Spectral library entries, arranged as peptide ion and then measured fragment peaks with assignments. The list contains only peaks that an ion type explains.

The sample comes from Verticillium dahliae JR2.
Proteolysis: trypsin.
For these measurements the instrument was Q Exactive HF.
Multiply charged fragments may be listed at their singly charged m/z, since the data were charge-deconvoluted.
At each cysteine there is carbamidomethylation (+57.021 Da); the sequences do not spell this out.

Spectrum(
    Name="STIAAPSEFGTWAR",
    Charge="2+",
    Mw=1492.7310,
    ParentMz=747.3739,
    productMz=np.array([115.0870,120.0811,143.0814,157.1339,169.0971,171.0764,175.1191,177.1024,185.1282,187.1443,189.0872,197.1281,205.0978,215.1395,256.1656,284.1611,302.1709,314.1353,355.1961,373.2074,416.2535,426.2358,432.2337,444.2413,525.7538,590.3014,737.3766,866.4199,953.4393,1032.4939,1033.4785,1050.5002,1121.5378,1192.5696]),
    int=np.array([2,11,4,3,1,5,7,8,5,2,5,1,5,3,4,21,8,1,4,10,1,1,1,1,1,4,7,1,6,1,3,100,22,21]),
    assignment=["int. AA-CO","imm(F)","int. AA","int. IA-CO","int. AP","b2-H2O","y1","int. FG-CO","int. IA","int. TI-CO","b2","int. TI-H2O","int. FG","int. TI","int. IAA","b3-H2O","b3","int. PSE","b4-H2O","b4","a5","b5-H2O","y3","b5","y9++","y5","y6","y7","y8","y9-H2O","y9-NH3","y9","y10","y11"]
)
Assignment confidence: very strong, 99%

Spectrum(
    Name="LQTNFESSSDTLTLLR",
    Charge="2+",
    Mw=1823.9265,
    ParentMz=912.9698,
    productMz=np.array([175.1197,198.0862,212.1036,214.1557,216.0979,225.1239,230.1136,242.1500,262.1187,277.1189,288.2032,325.1871,343.1984,363.1678,401.2870,439.2303,440.2151,457.2366,492.2068,502.3334,586.2966,587.2811,604.3112,615.4196,716.3325,716.4667,831.4886,918.5286,1005.5600,1092.5912,1203.6125,1221.6340,1368.7008,1465.7131,1482.7385,1566.7623,1583.7902]),
    int=np.array([12,2,5,3,18,15,3,44,3,7,8,6,13,11,8,3,6,2,3,12,2,3,6,7,3,25,9,24,46,100,16,78,47,3,40,7,85]),
    assignment=["y1","int. TN-H2O","int. QT-H2O","a2","int. TN","b2-NH3","int. QT","b2","int. NF","int. FE","y2","b3-H2O","b3","int. TNF","y3","b4-H2O","b4-NH3","b4","int. TNFE","y4","b5-H2O","b5-NH3","b5","y5","b6-NH3","y6","y7","y8","y9","y10","y11-H2O","y11","y12","y13-NH3","y13","y14-NH3","y14"]
)
Assignment confidence: very strong, 99%